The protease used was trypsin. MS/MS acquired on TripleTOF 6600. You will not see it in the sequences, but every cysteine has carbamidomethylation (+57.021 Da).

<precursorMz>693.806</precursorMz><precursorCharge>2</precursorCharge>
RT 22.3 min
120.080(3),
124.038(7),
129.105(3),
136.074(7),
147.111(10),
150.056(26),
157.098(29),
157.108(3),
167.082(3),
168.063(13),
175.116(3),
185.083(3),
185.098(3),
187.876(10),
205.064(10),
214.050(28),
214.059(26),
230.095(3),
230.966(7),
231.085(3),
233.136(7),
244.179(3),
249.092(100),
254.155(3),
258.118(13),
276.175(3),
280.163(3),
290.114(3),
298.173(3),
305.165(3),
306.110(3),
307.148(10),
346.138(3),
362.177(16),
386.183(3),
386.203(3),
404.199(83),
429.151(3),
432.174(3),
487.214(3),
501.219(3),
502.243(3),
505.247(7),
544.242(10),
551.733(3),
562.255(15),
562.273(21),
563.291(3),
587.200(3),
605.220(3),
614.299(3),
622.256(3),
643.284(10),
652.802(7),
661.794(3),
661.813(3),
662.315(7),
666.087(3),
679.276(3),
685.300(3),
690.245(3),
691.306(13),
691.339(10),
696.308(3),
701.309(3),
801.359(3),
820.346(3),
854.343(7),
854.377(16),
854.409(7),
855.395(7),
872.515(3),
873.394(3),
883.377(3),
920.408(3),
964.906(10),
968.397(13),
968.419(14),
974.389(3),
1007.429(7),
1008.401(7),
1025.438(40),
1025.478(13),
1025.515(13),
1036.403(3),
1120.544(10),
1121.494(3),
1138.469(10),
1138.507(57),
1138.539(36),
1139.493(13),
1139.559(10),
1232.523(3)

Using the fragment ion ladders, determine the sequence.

Precursor at m/z 693.806 and 2+, hence neutral mass 1385.597 Da.

y ions read from the C-terminal end; the starting point is water plus a proton (19.018):
y1 147.111: +128.093 = K
y2 307.148: +160.037 = C(+57.02)
y3 404.199: +97.051 = P
y4 505.247: +101.048 = T
y5 562.273: +57.026 = G
y6 691.306: +129.033 = E
y7 854.377: +163.071 = Y
y8 968.419: +114.042 = N
y9 1025.438: +57.019 = G
y10 1138.539: +113.101 = L/I
Spacing between the final y ion and MH+: 248.07 = perhaps M(+15.99) + T (order unknown)

b ladder as read from the N-terminus, with a proton (1.007) as the base:
b2 249.092: +248.085 = perhaps M(+15.99) + T (order unknown)
b3 362.177: +113.085 = L/I
b 696.308: +334.131 = a stretch of undetermined residues

Reading, N- to C-terminus: (248.085 Da)LGNYEGTPCK (unresolved stretches are given as masses). Leu and Ile weigh the same, so both are written L.

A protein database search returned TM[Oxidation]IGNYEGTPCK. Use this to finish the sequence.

248.085: TM[Oxidation], 248.083 by calculation
Calculated mass 1385.596 Da; observed 1385.597 Da.

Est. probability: 99%
Ion assignments: 129.105 (y1-H2O+), 136.074 (immonium Y), 147.111 (y1+), 231.085 (b2-H2O+), 249.092 (b2+), 298.173 (b3-CH4SO+), 307.148 (y2+), 362.177 (b3+), 386.183 (y3-H2O+), 404.199 (y3+), 505.247 (y4+), 562.273 (y5+), 643.284 (y11++), 661.813 (precursor-CH4SO++), 679.276 (b6-NH3+), 685.300 (precursor-NH3++), 691.306 (y6+), 696.308 (b6+), 854.377 (y7+), 855.395 (y7+ iso1), 968.419 (y8+), 1007.429 (y9-H2O+), 1025.438 (y9+), 1121.494 (y10-NH3+), 1138.539 (y10+), 1139.559 (y10+ iso1)